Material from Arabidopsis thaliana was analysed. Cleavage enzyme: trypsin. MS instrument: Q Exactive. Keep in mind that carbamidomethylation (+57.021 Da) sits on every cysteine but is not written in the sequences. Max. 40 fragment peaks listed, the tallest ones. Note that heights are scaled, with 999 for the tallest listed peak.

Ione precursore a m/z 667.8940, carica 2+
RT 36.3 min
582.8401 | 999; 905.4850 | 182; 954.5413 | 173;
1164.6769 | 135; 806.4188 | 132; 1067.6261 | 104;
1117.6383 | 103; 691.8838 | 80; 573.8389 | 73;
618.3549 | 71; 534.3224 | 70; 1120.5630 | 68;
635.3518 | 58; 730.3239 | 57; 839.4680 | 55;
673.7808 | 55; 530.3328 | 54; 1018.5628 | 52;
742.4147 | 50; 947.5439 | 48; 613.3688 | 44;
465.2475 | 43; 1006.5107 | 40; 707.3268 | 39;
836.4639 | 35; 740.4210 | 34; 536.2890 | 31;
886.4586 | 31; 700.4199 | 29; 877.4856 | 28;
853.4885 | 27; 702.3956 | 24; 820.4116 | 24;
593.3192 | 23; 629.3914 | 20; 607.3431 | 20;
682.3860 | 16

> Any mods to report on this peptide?
Yes, the peptide has oxidation on H6.

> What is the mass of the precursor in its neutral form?
M = (m/z − 1.00728) × 2 = 1333.773 Da.

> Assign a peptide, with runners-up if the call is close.
1) VAPLTH(+15.99)AVGNVLK	90%

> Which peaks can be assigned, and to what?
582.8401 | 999 [y11++]; 905.4850 | 182 [?]; 954.5413 | 173 [y9];
1164.6769 | 135 [y11]; 806.4188 | 132 [?]; 1067.6261 | 104 [y10];
1117.6383 | 103 [?]; 691.8838 | 80 [?]; 573.8389 | 73 [y11-H2O++];
618.3549 | 71 [y12++]; 534.3224 | 70 [y10++]; 1120.5630 | 68 [?];
635.3518 | 58 [b6]; 730.3239 | 57 [?]; 839.4680 | 55 [?];
673.7808 | 55 [?]; 530.3328 | 54 [y5]; 1018.5628 | 52 [?];
742.4147 | 50 [?]; 947.5439 | 48 [?]; 613.3688 | 44 [?];
465.2475 | 43 [int PLTH(+15.99)]; 1006.5107 | 40 [?]; 707.3268 | 39 [?];
836.4639 | 35 [y8-NH3]; 740.4210 | 34 [?]; 536.2890 | 31 [?];
886.4586 | 31 [?]; 700.4199 | 29 [?]; 877.4856 | 28 [?];
853.4885 | 27 [y8]; 702.3956 | 24 [?]; 820.4116 | 24 [?];
593.3192 | 23 [?]; 629.3914 | 20 [y6]; 607.3431 | 20 [?];
682.3860 | 16 [?]

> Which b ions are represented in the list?
b6.